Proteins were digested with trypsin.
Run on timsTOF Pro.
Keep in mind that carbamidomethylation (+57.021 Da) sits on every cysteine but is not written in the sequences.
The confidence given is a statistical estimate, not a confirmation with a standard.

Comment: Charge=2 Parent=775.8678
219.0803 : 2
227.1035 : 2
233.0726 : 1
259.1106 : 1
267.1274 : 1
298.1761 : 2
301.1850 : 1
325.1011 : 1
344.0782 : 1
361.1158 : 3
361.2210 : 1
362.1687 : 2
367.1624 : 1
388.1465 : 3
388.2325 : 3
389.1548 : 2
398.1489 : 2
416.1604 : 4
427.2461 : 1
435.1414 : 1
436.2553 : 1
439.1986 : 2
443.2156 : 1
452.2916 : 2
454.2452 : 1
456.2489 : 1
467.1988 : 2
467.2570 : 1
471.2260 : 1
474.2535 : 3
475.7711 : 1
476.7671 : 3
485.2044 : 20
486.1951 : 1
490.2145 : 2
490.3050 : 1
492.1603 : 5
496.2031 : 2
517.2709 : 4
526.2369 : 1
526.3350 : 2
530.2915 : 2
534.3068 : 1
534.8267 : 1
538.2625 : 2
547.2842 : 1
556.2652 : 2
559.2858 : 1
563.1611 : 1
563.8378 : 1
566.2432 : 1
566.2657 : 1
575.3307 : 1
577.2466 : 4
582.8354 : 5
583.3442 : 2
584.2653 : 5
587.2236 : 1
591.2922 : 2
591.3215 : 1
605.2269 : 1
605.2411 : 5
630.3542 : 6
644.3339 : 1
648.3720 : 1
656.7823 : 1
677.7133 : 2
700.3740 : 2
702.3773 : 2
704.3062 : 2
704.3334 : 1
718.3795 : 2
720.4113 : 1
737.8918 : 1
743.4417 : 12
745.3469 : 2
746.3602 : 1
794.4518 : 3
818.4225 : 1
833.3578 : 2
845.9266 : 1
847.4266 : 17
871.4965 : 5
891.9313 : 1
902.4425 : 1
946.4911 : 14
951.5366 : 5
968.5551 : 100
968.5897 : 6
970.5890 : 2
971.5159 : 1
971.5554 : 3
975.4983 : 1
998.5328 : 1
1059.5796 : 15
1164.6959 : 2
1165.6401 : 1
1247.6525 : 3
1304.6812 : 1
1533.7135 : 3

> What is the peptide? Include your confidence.
  DMGGMLVELMETPK (near certain)

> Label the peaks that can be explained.
219.08 a2 | 361.12 b4 | 456.25 y4-H2O | 474.25 y4 | 492.16 b5 | 530.29 y9++ | 577.25 a6 | 587.22 b6-H2O | 605.24 b6 | 700.37 y6-H2O | 704.31 b7 | 718.38 y6 | 833.36 b8 | 847.43 y7 | 946.49 y8 | 1059.58 y9 | 1247.65 y11 | 1304.68 y12

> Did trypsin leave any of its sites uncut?
None.